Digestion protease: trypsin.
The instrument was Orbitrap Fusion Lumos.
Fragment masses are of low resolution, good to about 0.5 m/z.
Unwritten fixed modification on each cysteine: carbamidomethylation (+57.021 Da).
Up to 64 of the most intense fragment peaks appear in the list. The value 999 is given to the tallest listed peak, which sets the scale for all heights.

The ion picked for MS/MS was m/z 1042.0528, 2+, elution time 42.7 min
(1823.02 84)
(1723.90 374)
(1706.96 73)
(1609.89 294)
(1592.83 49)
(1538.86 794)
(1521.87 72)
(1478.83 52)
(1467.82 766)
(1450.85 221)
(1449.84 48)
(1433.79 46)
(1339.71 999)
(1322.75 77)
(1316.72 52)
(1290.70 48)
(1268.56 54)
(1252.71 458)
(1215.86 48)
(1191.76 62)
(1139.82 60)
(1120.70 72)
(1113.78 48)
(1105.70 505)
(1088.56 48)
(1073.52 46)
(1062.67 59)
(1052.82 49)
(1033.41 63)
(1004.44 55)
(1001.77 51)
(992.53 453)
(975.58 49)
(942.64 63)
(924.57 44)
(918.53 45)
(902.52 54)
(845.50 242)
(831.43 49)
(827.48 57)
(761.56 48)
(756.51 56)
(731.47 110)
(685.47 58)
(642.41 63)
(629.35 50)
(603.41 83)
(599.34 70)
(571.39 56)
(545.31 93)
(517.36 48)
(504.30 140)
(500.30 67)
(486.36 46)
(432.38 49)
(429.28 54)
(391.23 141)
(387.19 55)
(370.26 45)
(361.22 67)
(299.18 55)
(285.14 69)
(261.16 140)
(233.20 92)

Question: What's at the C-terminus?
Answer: Arginine, i.e. R.

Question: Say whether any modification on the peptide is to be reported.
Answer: No, none.

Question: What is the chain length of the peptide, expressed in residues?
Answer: 18 residues long.

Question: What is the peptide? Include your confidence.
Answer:
- LFVNAAQSFLFNQVLSER, 99%

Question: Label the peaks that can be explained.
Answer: 233.20 [a(2)], 261.16 [b(2)], 391.23 [y(3)], 486.36 [y(4)-H2O], 504.30 [y(4)], 517.36 [a(5)], 545.31 [b(5)], 599.34 [b(6)-NH3], 603.41 [y(5)], 731.47 [y(6)], 827.48 [y(7)-H2O], 831.43 [b(8)], 845.50 [y(7)], 975.58 [y(8)-NH3], 992.53 [y(8)], 1088.56 [y(9)-NH3], 1105.70 [y(9)], 1252.71 [y(10)], 1322.75 [y(11)-NH3], 1339.71 [y(11)], 1449.84 [y(12)-H2O], 1450.85 [y(12)-NH3], 1467.82 [y(12)], 1521.87 [y(13)-NH3], 1538.86 [y(13)], 1592.83 [y(14)-NH3], 1609.89 [y(14)], 1706.96 [y(15)-NH3], 1723.90 [y(15)], 1823.02 [y(16)]

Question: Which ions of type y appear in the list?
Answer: y3, y4, y5, y6, y7, y8, y9, y10, y11, y12, y13, y14, y15 and y16.